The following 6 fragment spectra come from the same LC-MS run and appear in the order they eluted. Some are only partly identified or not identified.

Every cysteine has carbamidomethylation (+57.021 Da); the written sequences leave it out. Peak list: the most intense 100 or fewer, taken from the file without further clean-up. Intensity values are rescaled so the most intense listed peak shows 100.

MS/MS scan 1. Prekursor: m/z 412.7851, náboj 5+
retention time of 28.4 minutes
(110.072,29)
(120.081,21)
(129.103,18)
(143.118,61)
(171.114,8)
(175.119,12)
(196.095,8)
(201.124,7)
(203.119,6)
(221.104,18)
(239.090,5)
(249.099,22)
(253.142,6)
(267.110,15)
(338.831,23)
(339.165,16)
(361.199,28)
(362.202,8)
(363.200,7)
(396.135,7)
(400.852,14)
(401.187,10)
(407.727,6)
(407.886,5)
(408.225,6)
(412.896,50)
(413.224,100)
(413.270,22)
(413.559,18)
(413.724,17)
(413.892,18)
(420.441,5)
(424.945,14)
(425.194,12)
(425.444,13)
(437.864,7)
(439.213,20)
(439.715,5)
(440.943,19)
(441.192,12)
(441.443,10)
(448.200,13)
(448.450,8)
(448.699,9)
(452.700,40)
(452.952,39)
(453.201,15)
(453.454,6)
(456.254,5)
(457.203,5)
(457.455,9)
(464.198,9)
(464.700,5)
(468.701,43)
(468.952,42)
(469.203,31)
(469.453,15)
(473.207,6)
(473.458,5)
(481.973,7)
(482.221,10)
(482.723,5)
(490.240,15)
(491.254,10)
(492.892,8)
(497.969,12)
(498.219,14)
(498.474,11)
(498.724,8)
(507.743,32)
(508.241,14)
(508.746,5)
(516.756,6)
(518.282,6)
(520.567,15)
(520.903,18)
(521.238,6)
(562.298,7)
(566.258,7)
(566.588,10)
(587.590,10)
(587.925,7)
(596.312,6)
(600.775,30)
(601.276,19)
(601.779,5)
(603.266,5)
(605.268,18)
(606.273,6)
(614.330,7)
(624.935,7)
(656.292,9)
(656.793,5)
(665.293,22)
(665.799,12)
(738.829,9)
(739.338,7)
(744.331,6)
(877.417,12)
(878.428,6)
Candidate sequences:
1. AVEHM[Oxidation]FEGEHGSKDEWR (confidence 0.99)
Share of listed intensity explained: 34%; Order taken from the database: A1-V2, H4-M5, G8-E9, G11-K13
Peak identities:
110.07,H immonium
120.08,F immonium
143.12,a2
171.11,b2
175.12,y1
338.83,y8³⁺
339.17,y8³⁺ M+1
361.20,y2
362.20,y2 M+1
400.85,y10³⁺
401.19,y10³⁺ M+1
439.21,y7²⁺
439.72,y7²⁺ M+1
490.24,y3
492.89,y12³⁺
507.74,y8²⁺
508.24,y8²⁺ M+1
508.75,y8²⁺ M+2
587.59,y14³⁺
587.93,y14³⁺ M+1
600.78,y10²⁺
601.28,y10²⁺ M+1
601.78,y10²⁺ M+2
605.27,y4
606.27,y4 M+1
656.29,y11-H2O²⁺
656.79,y11-H2O²⁺ M+1
665.29,y11²⁺
665.80,y11²⁺ M+1
738.83,y12²⁺
877.42,y7

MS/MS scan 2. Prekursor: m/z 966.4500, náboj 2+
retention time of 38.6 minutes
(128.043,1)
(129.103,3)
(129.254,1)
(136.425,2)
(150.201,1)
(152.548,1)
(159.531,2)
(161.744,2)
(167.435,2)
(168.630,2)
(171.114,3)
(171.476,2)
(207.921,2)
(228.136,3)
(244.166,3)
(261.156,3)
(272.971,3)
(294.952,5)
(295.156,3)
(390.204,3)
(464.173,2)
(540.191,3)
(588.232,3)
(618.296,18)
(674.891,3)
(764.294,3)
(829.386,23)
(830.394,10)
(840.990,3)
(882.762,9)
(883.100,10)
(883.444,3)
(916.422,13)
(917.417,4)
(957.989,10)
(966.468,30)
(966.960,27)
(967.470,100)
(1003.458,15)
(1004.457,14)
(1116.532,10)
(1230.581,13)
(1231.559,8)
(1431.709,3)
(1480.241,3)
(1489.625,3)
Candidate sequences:
1. NGNTNSLNLSSPNPMENK selected as M+1 (confidence 0.80)
Peak identities:
129.10,y1-H2O
228.14,LN internal
261.16,y2
390.20,y3
588.23,b6
618.30,y5
829.39,y7
830.39,y7 M+1
916.42,y8
1003.46,y9
1004.46,y9 M+1
1116.53,y10
1230.58,y11

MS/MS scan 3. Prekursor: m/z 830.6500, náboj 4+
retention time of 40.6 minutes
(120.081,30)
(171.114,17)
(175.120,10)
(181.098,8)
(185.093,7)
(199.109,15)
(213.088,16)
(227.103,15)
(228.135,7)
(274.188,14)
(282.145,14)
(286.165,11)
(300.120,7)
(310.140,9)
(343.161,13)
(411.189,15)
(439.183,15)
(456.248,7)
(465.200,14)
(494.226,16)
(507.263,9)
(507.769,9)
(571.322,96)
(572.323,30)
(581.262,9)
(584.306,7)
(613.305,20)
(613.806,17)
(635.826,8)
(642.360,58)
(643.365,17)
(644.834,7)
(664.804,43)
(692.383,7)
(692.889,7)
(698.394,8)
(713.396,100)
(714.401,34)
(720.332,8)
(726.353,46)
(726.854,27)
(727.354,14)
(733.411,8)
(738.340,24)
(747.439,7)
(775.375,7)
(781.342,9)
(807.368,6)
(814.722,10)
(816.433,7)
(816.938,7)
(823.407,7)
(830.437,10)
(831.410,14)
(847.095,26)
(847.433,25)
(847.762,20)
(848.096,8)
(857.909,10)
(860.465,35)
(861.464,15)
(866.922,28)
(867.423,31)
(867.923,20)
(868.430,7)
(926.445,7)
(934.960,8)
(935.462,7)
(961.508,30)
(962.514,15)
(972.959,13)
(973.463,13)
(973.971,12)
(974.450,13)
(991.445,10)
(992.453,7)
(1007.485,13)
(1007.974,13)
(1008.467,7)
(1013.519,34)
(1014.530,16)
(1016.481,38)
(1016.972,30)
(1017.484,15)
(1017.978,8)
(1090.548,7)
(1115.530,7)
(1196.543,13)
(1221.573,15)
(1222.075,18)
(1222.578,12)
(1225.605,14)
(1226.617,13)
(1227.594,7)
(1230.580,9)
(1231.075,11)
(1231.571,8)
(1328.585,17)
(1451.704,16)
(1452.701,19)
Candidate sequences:
1. GRPMTKNLDPDPEPPSPDSPTETFAAPAEVR (confidence 0.99)
Share of listed intensity explained: 75%; Order taken from the database: G1-D9, P10-D11, P12-E13, P17-D18, P20-T21, P27-E29
Peak identities:
120.08,F immonium
171.11,PT-CO internal
175.12,y1
181.10,PT-H2O internal
185.09,PS internal
199.11,PT internal
213.09,DP internal
227.10,PE internal
228.14,NL internal
274.19,y2
282.15,PPS internal
286.17,y5²⁺
300.12,SPD internal
310.14,PDP internal
343.16,NLD internal
411.19,EPPS internal
439.18,PDPE internal
494.23,PPSPD internal
507.26,b9²⁺
507.77,b9²⁺ M+1
571.32,y5
572.32,y5 M+1
581.26,PPSPDS internal
613.31,b11²⁺
613.81,b11²⁺ M+1
635.83,y12-H2O²⁺
642.36,y6
643.37,y6 M+1
644.83,y12²⁺
713.40,y7
714.40,y7 M+1
726.35,b13²⁺
726.85,b13²⁺ M+1
727.35,b13²⁺ M+2
823.41,b15²⁺
857.91,b16-H2O²⁺
860.47,y8
861.46,y8 M+1
866.92,b16²⁺
867.42,b16²⁺ M+1
867.92,b16²⁺ M+2
868.43,b16²⁺ M+3
934.96,y18²⁺
935.46,y18²⁺ M+1
961.51,y9
962.51,y9 M+1
972.96,b18²⁺
973.46,b18²⁺ M+1
973.97,b18²⁺ M+2
1007.49,b19-H2O²⁺
1007.97,b19-NH3²⁺
1008.47,b19-NH3²⁺ M+1
1013.52,b9
1014.53,b9 M+1
1016.48,b19²⁺
1090.55,y10
1115.53,b21²⁺
1221.57,b23-H2O²⁺
1222.08,b23-H2O²⁺ M+1
1222.58,b23-H2O²⁺ M+2
1225.61,b11
1226.62,b11 M+1
1230.58,b23²⁺
1231.08,b23²⁺ M+1
1231.57,b23²⁺ M+2
1451.70,b13
1452.70,b13 M+1

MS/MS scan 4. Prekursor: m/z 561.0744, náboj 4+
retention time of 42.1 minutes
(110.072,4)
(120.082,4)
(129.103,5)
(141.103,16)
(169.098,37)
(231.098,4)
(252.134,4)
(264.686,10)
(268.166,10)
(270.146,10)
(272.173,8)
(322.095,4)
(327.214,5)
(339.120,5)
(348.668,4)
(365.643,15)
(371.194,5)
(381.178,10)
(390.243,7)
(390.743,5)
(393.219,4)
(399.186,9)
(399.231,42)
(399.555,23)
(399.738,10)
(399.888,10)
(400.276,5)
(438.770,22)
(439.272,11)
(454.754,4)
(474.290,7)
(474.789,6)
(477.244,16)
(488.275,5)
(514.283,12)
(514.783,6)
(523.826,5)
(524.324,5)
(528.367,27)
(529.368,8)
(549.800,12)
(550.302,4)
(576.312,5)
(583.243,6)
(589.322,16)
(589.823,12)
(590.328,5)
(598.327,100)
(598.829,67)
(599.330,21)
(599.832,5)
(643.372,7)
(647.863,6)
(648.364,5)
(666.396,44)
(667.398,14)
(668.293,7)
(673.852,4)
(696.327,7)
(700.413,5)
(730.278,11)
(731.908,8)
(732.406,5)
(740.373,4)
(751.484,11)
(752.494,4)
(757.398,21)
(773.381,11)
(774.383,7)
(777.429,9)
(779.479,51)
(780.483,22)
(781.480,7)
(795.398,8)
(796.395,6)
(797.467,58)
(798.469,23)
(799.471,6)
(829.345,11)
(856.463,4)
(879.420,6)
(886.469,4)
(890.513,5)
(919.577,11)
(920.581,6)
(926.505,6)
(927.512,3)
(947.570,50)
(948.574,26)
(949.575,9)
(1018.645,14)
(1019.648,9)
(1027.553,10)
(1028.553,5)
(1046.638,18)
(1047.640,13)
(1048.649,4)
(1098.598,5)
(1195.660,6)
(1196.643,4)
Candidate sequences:
1. GLRPLELPAVPATEPGN[Deamidated]KKPR (confidence 0.99)
Share of listed intensity explained: 79%; Order taken from the database: G1-R3, P4-E6, G16-N17, P20-R21
Peak identities:
141.10,PA-CO internal
169.10,PA internal
231.10,TE internal
252.13,PAT-H2O internal
264.69,y4²⁺
268.17,PAV internal
270.15,PAT internal
272.17,y2
327.21,b3
390.24,b7²⁺
390.74,b7²⁺ M+1
399.19,PATE internal
399.23,y7²⁺
438.77,b8²⁺
439.27,b8²⁺ M+1
454.75,y8-H2O²⁺
474.29,b9²⁺
474.79,b9²⁺ M+1
488.28,y14³⁺
514.28,y9²⁺
514.78,y9²⁺ M+1
523.83,b10²⁺
524.32,b10²⁺ M+1
528.37,y4
529.37,y4 M+1
549.80,y10²⁺
550.30,y10²⁺ M+1
589.32,y11-H2O²⁺
589.82,y11-H2O²⁺ M+1
590.33,y11-H2O²⁺ M+2
598.33,y11²⁺
598.83,y11²⁺ M+1
599.33,y11²⁺ M+2
599.83,y11²⁺ M+3
647.86,y12²⁺
648.36,y12²⁺ M+1
666.40,b6
667.40,b6 M+1
700.41,y6
731.91,y14²⁺
732.41,y14²⁺ M+1
751.48,a7
752.49,a7 M+1
779.48,b7
780.48,b7 M+1
781.48,b7 M+2
797.47,y7
798.47,y7 M+1
799.47,y7 M+2
919.58,a9
920.58,a9 M+1
926.51,y8
927.51,y8 M+1
947.57,b9
948.57,b9 M+1
949.58,b9 M+2
1018.65,a10
1019.65,a10 M+1
1027.55,y9
1028.55,y9 M+1
1046.64,b10
1047.64,b10 M+1
1048.65,b10 M+2
1098.60,y10
1195.66,y11

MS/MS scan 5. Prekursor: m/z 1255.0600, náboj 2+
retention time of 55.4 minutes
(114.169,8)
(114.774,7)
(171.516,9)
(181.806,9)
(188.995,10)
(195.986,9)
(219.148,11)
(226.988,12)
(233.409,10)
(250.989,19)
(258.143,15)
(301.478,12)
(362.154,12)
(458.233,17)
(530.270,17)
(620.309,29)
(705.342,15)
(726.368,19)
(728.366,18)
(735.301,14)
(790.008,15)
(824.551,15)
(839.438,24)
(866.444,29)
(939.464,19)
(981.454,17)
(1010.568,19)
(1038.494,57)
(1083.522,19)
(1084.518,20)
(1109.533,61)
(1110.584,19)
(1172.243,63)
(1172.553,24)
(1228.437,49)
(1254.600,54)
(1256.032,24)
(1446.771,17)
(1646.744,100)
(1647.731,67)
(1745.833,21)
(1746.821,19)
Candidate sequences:
1. IMQSSSEVGYDAMAGDFVNMVEK selected as M+1 (confidence 0.90)
Share of listed intensity explained: 19%; Order taken from the database: I1-M13, G15-D16, F17-V18, N19-K23
Peak identities:
258.14,y2-H2O
620.31,y5
866.44,y7
1038.49,y9
1109.53,y10

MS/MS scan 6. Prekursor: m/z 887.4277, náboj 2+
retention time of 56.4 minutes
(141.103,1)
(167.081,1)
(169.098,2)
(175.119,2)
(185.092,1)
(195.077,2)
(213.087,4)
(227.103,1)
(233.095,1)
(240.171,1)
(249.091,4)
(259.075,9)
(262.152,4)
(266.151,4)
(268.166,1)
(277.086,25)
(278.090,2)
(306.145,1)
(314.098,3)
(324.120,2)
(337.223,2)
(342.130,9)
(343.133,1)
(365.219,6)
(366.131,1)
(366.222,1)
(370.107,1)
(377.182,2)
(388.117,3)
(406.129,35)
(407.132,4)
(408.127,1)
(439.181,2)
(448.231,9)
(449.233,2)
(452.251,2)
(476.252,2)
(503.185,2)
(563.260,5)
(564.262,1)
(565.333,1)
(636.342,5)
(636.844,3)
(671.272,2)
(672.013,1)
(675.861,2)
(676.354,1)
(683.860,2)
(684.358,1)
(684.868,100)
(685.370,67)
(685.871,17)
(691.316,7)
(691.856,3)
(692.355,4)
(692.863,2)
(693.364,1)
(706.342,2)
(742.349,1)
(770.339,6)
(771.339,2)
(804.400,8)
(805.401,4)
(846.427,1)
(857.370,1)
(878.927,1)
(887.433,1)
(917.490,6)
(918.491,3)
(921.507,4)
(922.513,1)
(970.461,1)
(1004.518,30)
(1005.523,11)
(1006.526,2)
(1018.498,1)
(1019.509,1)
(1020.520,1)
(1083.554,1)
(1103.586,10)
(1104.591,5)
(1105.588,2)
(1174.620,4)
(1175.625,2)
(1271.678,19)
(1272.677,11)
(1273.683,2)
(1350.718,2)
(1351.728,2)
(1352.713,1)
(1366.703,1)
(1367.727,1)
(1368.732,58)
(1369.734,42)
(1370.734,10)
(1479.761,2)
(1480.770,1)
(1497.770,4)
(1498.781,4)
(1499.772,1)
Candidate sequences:
1. M[Oxidation]EEPPAVSLLQDWSR (confidence 0.99)
Share of listed intensity explained: 93%; Order taken from the database: M1-E2
Peak identities:
141.10,PA-CO internal
169.10,PA internal
175.12,y1
213.09,b2-CH4SO
227.10,EP internal
249.09,a2
259.08,b2-H2O
262.15,y2
266.15,PPA internal
268.17,PAV internal
277.09,b2
278.09,b2 M+1
342.13,b3-CH4SO
343.13,b3-CH4SO M+1
365.22,PPAV internal
366.22,PPAV internal M+1
388.12,b3-H2O
406.13,b3
407.13,b3 M+1
439.18,b4-CH4SO
448.23,y3
449.23,y3 M+1
452.25,PPAVS internal
503.19,b4
563.26,y4
564.26,y4 M+1
565.33,PPAVSL internal
636.34,y11²⁺
636.84,y11²⁺ M+1
671.27,b6
675.86,y12-H2O²⁺
676.35,y12-NH3²⁺
684.87,y12²⁺
685.37,y12²⁺ M+1
685.87,y12²⁺ M+2
691.32,y5
706.34,b7-CH4SO
742.35,a7
770.34,b7
771.34,b7 M+1
804.40,y6
805.40,y6 M+1
857.37,b8
887.43,p²⁺
917.49,y7
918.49,y7 M+1
970.46,b9
1004.52,y8
1005.52,y8 M+1
1006.53,y8 M+2
1103.59,y9
1104.59,y9 M+1
1105.59,y9 M+2
1174.62,y10
1175.63,y10 M+1
1271.68,y11
1272.68,y11 M+1
1273.68,y11 M+2
1350.72,y12-H2O
1351.73,y12-H2O M+1
1368.73,y12
1369.73,y12 M+1
1370.73,y12 M+2
1479.76,y13-H2O
1480.77,y13-H2O M+1
1497.77,y13
1498.78,y13 M+1
1499.77,y13 M+2

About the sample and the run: The sample under study is from Homo sapiens. Protein cleavage by trypsin. Fragmentation by HCD.